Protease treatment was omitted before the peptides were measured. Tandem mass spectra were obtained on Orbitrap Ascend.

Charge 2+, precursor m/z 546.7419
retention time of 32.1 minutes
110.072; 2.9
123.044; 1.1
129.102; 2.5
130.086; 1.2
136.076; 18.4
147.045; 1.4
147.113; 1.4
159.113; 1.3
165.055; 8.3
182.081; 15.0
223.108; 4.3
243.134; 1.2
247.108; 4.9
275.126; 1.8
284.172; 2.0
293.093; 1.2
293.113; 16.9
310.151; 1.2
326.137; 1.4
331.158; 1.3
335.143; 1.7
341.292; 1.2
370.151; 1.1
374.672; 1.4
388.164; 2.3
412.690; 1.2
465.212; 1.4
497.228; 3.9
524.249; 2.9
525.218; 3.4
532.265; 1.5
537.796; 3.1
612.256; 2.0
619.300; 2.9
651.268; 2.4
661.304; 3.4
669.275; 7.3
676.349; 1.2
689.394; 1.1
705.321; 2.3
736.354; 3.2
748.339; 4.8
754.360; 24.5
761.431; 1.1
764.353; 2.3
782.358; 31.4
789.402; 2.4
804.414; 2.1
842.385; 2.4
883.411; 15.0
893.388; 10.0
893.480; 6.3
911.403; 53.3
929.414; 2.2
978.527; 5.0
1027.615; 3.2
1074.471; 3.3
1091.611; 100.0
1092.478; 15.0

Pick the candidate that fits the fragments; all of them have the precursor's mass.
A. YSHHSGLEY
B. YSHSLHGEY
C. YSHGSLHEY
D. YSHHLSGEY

YSHHSGLEY, option A. b and y ion matches: 12 for A, 8 for B, 8 for C and 9 for D.

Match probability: 0.99
Peak annotations: 110.072 -> immonium H, 136.076 -> immonium Y, 182.081 -> y1, 223.108 -> a2, 243.134 -> int. LE, 275.126 -> int. HH, 293.113 -> y2-H2O, 326.137 -> b6-H2O++, 335.143 -> b6++, 370.151 -> b3-H2O, 388.164 -> b3, 412.690 -> y7-H2O++, 465.212 -> y8++, 497.228 -> a4, 525.218 -> b4, 612.256 -> b5, 651.268 -> b6-H2O, 669.275 -> b6, 705.321 -> y6, 754.360 -> a7, 764.353 -> b7-H2O, 782.358 -> b7, 842.385 -> y7, 883.411 -> a8, 893.388 -> b8-H2O, 911.403 -> b8, 929.414 -> y8, 1092.478 -> p